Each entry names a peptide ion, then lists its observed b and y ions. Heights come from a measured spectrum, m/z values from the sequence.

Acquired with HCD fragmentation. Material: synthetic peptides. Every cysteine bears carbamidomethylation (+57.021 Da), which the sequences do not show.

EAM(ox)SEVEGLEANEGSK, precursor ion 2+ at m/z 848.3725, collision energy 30
(147.113,14) [y1]
(201.087,9) [b2]
(234.145,7) [y2]
(291.166,20) [y3]
(348.122,20) [b3]
(420.209,14) [y4]
(435.154,7) [b4]
(534.252,25) [y5]
(564.197,16) [b5]
(605.289,46) [y6]
(663.265,10) [b6]
(734.332,52) [y7]
(847.416,16) [y8]
(904.437,100) [y9]
(1033.480,100) [y10]
(1132.548,69) [y11]
(1261.591,20) [y12]
(1348.623,34) [y13]

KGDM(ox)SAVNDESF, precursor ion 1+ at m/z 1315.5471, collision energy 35
(166.086,3) [y1]
(186.124,4) [b2]
(253.118,4) [y2]
(301.151,27) [b3]
(382.161,4) [y3]
(448.186,13) [b4]
(535.218,22) [b5]
(606.255,66) [b6]
(611.231,13) [y5]
(705.324,100) [b7]
(781.336,5) [y7]
(819.367,37) [b8]
(868.368,3) [y8]
(934.393,57) [b9]
(1015.404,5) [y9]
(1063.436,18) [b10]
(1150.468,12) [b11]

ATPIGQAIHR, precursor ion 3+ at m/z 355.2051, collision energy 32
(156.593,5) [y2++]
(173.092,21) [b2]
(175.119,35) [y1]
(213.135,1) [y3++]
(248.653,2) [y4++]
(312.178,42) [y2]
(312.682,2) [y5++]
(341.193,14) [y6++]
(383.229,1) [b4]
(397.735,9) [y7++]
(425.262,20) [y3]
(446.262,4) [y8++]
(496.299,37) [y4]
(624.358,9) [y5]
(681.379,100) [y6]
(794.463,24) [y7]

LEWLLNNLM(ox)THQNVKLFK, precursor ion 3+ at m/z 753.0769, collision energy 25
(147.113,9) [y1]
(243.134,47) [b2]
(294.181,5) [y2]
(407.265,5) [y3]
(429.213,46) [b3]
(542.297,17) [b4]
(631.340,10) [y10++]
(655.381,10) [b5]
(687.882,7) [y11++]
(744.903,36) [y12++]
(801.925,59) [y13++]
(858.467,100) [y14++]
(915.009,40) [y15++]
(1008.048,65) [y16++]

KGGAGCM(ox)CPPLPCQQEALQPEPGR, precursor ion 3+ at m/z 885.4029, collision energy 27
(314.182,5) [b4]
(329.193,39) [y3]
(468.180,15) [b9++]
(516.707,12) [b10++]
(555.289,100) [y5]
(573.249,10) [b11++]
(683.347,23) [y6]
(755.359,59) [y13++]
(796.431,16) [y7]
(838.300,24) [b8]
(867.468,19) [y8]
(894.370,7) [b16++]
(908.954,23) [y16++]
(929.889,8) [b17++]
(986.431,10) [b18++]
(1124.569,13) [y10]
(1145.490,74) [b11]
(1252.628,9) [y11]
(1509.711,40) [y13]

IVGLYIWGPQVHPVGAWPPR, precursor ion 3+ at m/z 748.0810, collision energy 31
(175.119,11) [y1]
(213.160,36) [b2]
(270.181,71) [b3]
(272.172,5) [y2]
(369.224,29) [y3]
(383.265,15) [b4]
(440.245,2) [y8++]
(508.775,6) [y9++]
(546.329,15) [b5]
(555.304,6) [y4]
(558.309,8) [y10++]
(626.341,2) [y5]
(659.413,4) [b6]
(670.865,37) [y12++]
(683.362,11) [y6]
(699.375,74) [y13++]
(782.431,3) [y7]
(792.415,100) [y14++]
(845.492,3) [b7]
(848.957,37) [y15++]
(879.484,62) [y8]
(930.489,34) [y16++]
(987.031,4) [y17++]
(1015.542,22) [y18++]
(1016.542,50) [y9]
(1065.076,4) [y19++]
(1115.611,12) [y10]
(1243.669,2) [y11]
(1340.722,8) [y12]
(1397.744,10) [y13]
(1583.823,4) [y14]

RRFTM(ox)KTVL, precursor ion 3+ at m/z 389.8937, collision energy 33
(132.102,100) [y1]
(157.108,5) [b2++]
(231.170,15) [y2]
(281.166,5) [b4++]
(304.178,13) [y5++]
(354.684,9) [b5++]
(418.732,63) [b6++]
(469.255,29) [b7++]
(518.790,14) [b8++]
(708.361,7) [b5]

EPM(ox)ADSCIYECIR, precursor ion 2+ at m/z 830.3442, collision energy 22
(175.119,27) [y1]
(227.103,1) [b2]
(288.203,11) [y2]
(374.138,1) [b3]
(445.175,1) [b4]
(448.234,43) [y3]
(560.202,1) [b5]
(577.276,50) [y4]
(643.779,1) [y10++]
(647.234,1) [b6]
(717.297,30) [y11++]
(740.340,100) [y5]
(765.823,10) [y12++]
(807.265,1) [b7]
(853.424,27) [y6]
(920.349,2) [b8]
(1013.454,35) [y7]
(1100.486,60) [y8]
(1212.455,1) [b10]
(1215.513,34) [y9]
(1286.550,23) [y10]
(1433.586,4) [y11]

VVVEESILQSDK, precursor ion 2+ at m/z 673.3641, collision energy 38
(147.113,15) [y1]
(199.144,100) [b2]
(262.140,8) [y2]
(298.213,9) [b3]
(349.172,33) [y3]
(427.255,3) [b4]
(477.230,30) [y4]
(590.314,48) [y5]
(703.398,8) [y6]
(790.430,25) [y7]
(919.473,23) [y8]
(1048.516,25) [y9]
(1147.584,23) [y10]
(1246.652,1) [y11]

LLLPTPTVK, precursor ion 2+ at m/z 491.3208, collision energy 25
(147.113,1) [y1]
(227.175,84) [b2]
(246.181,1) [y2]
(273.168,1) [y5++]
(321.695,14) [y6++]
(340.259,13) [b3]
(347.229,1) [y3]
(378.237,32) [y7++]
(434.779,1) [y8++]
(437.312,1) [b4]
(444.282,7) [y4]
(538.360,1) [b5]
(545.329,3) [y5]
(642.382,100) [y6]
(755.466,45) [y7]
(835.529,1) [b8]
(868.550,4) [y8]

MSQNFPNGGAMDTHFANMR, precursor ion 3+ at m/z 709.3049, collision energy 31
(175.119,15) [y1]
(219.080,4) [b2]
(306.159,6) [y2]
(347.138,6) [b3]
(388.187,7) [y6++]
(420.202,8) [y3]
(438.711,5) [y7++]
(461.181,10) [b4]
(491.239,20) [y4]
(561.745,6) [y9++]
(597.263,4) [y10++]
(608.250,15) [b5]
(625.774,7) [y11++]
(638.308,27) [y5]
(654.285,27) [y12++]
(711.306,29) [y13++]
(759.832,100) [y14++]
(775.367,21) [y6]
(833.367,17) [y15++]
(876.414,27) [y7]
(890.388,3) [y16++]
(991.441,24) [y8]
(1122.482,18) [y9]
(1193.519,7) [y10]
(1250.541,7) [y11]
(1307.562,23) [y12]
(1421.605,10) [y13]
(1518.658,6) [y14]

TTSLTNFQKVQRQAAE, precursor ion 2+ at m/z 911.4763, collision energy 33
(148.060,18) [y1]
(203.103,25) [b2]
(290.135,35) [y3]
(403.219,11) [b4]
(574.294,38) [y5]
(659.847,15) [y11++]
(702.353,71) [y6]
(702.883,15) [b12++]
(710.371,24) [y12++]
(765.378,13) [b7]
(766.913,17) [y13++]
(801.421,100) [y7]
(802.431,37) [b14++]
(810.429,22) [y14++]
(860.952,19) [y15++]
(893.436,55) [b8]
(929.516,61) [y8]
(1057.575,69) [y9]
(1120.600,13) [b10]
(1204.643,54) [y10]
(1318.686,79) [y11]
(1419.734,97) [y12]
(1532.818,12) [y13]

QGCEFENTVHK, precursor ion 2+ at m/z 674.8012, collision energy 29
(147.113,54) [y1]
(186.087,24) [b2]
(284.172,100) [y2]
(346.118,24) [b3]
(383.240,17) [y3]
(484.288,23) [y4]
(582.261,21) [y9++]
(598.331,48) [y5]
(601.748,28) [b10++]
(727.373,57) [y6]
(874.442,77) [y7]
(1003.484,34) [y8]
(1163.515,22) [y9]
(1220.536,16) [y10]